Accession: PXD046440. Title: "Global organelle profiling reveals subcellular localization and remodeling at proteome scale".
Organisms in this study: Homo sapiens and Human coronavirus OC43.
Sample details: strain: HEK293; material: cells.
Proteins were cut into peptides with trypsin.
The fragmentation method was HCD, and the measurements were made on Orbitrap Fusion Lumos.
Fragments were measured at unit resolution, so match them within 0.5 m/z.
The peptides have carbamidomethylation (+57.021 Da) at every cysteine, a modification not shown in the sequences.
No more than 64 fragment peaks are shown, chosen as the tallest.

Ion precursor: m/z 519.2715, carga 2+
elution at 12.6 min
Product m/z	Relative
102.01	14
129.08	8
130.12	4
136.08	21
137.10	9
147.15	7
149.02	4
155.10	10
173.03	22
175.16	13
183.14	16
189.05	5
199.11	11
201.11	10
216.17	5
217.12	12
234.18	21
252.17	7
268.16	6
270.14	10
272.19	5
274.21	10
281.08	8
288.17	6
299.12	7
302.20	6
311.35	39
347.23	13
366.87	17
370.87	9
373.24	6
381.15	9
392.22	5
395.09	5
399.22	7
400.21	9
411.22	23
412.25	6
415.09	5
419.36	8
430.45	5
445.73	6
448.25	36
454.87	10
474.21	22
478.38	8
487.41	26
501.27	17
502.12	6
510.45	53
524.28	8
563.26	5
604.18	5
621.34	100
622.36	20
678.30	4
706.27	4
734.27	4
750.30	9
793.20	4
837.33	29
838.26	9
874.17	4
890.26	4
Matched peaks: [(175.16, "y1"), (274.21, "y2"), (411.22, "y3"), (524.28, "y4"), (621.34, "y5"), (311.35, "y5(2+)"), (750.30, "y6"), (837.33, "y7"), (419.36, "y7(2+)"), (454.87, "y8(2+)"), (201.11, "b2"), (288.17, "b3"), (366.87, "y6-H2O(2+)"), (183.14, "b2-H2O"), (270.14, "b3-H2O"), (399.22, "b4-H2O"), (102.01, "a1"), (173.03, "a2"), (510.45, "parent-H2O(2+)"), (412.25, "y3 isotope"), (622.36, "y5 isotope"), (838.26, "y7 isotope")]
Proposed peptide: EASEPIHVR, firm, 99%
Elemental formula: C44H72N14O15 | Monoisotopic mass: 1036.5302 Da | Cleavages seen: 8 of 8 | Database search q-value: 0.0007